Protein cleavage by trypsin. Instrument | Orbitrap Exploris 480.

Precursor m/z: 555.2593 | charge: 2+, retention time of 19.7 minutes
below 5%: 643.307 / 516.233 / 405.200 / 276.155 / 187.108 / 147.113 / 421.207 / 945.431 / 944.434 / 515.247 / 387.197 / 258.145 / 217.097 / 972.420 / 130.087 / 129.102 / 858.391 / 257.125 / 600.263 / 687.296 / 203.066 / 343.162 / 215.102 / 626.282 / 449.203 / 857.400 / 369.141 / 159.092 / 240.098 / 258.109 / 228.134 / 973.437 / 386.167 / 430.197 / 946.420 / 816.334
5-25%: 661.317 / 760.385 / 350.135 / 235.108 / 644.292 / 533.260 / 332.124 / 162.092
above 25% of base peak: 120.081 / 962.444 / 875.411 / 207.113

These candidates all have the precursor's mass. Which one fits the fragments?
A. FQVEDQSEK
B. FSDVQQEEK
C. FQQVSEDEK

B, that is, FSDVQQEEK.

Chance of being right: 99%
Peak identities: imm. F at 120.081, y1-H2O at 129.102, y1-NH3 at 130.087, y1 at 147.113, int. DV-CO at 187.108, int. SD at 203.066, a2 at 207.113, int. DV at 215.102, b2-H2O at 217.097, int. VQ at 228.134, b2 at 235.108, int. QE-H2O at 240.098, int. QQ at 257.125, int. QE at 258.109, y2-H2O at 258.145, y2 at 276.155, b3-H2O at 332.124, int. DVQ at 343.162, b3 at 350.135, int. QQE at 386.167, y3 at 405.200, a4 at 421.207, int. SDVQ at 430.197, b4 at 449.203, y4-H2O at 515.247, y4-NH3 at 516.233, y4 at 533.260, y5-H2O at 643.307, y5-NH3 at 644.292, y5 at 661.317, y6 at 760.385, y7-H2O at 857.400, y7-NH3 at 858.391, y7 at 875.411, y8-H2O at 944.434, y8-H2O 13C at 945.431, y8 at 962.444